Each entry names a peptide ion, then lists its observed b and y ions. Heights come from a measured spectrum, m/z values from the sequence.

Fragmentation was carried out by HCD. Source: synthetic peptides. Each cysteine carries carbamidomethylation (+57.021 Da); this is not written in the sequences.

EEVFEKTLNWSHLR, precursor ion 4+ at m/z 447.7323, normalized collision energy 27
```
1026.548 [3] [y8]
925.500 [2] [y7]
812.416 [6] [y6]
715.881 [11] [y11^2]
698.373 [10] [y5]
642.346 [17] [y10^2]
577.825 [21] [y9^2]
553.626 [1] [y13^3]
513.778 [13] [y8^2]
512.294 [19] [y4]
510.612 [24] [y12^3]
477.589 [100] [y11^3]
463.254 [8] [y7^2]
428.567 [9] [y10^3]
425.262 [14] [y3]
406.712 [8] [y6^2]
385.552 [8] [y9^3]
349.690 [5] [y5^2]
288.203 [5] [y2]
259.092 [2] [b2]
256.651 [3] [y4^2]
213.135 [3] [y3^2]
175.119 [3] [y1]
```

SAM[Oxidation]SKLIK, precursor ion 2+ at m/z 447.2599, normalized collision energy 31
```
806.480 [4] [y7]
747.407 [16] [b7]
735.443 [56] [y6]
634.323 [33] [b6]
588.408 [52] [y5]
521.239 [13] [b5]
501.376 [8] [y4]
403.744 [48] [y7^2]
393.144 [7] [b4]
373.281 [16] [y3]
368.225 [49] [y6^2]
317.665 [1] [b6^2]
306.112 [13] [b3]
261.123 [1] [b5^2]
260.197 [22] [y2]
159.076 [60] [b2]
147.113 [100] [y1]
```

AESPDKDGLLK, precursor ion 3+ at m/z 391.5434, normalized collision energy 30
```
885.504 [15] [y8]
788.451 [41] [y7]
673.424 [25] [y6]
545.329 [20] [y5]
486.772 [51] [y9^2]
443.256 [100] [y8^2]
430.302 [17] [y4]
394.729 [10] [y7^2]
337.216 [2] [y6^2]
288.119 [2] [b3]
260.197 [27] [y2]
201.087 [54] [b2]
147.113 [61] [y1]
```

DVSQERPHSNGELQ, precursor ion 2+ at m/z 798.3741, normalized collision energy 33
```
1449.672 [1] [b13]
1381.646 [3] [y12]
1336.588 [12] [b12]
1294.613 [2] [y11]
1207.545 [3] [b11]
1166.555 [4] [y10]
1150.524 [5] [b10]
1037.512 [7] [y9]
1036.481 [6] [b9]
949.449 [20] [b8]
881.411 [7] [y8]
812.390 [3] [b7]
784.358 [2] [y7]
740.861 [3] [y13^2]
725.339 [26] [b13^2]
715.337 [28] [b6]
691.326 [8] [y12^2]
668.797 [100] [b12^2]
647.810 [1] [y11^2]
647.299 [3] [y6]
604.276 [30] [b11^2]
575.765 [12] [b10^2]
560.267 [2] [y5]
559.236 [3] [b5]
518.744 [7] [b9^2]
475.228 [8] [b8^2]
446.225 [2] [y4]
430.193 [2] [b4]
302.135 [4] [b3]
260.160 [35] [y2]
215.103 [22] [b2]
147.076 [46] [y1]
```

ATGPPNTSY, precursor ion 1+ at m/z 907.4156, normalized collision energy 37
```
735.331 [3] [y7]
678.309 [100] [y6]
639.310 [2] [b7]
581.257 [32] [y5]
538.262 [2] [b6]
424.219 [2] [b5]
370.161 [4] [y3]
327.166 [18] [b4]
269.113 [7] [y2]
230.114 [6] [b3]
182.081 [4] [y1]
173.092 [3] [b2]
```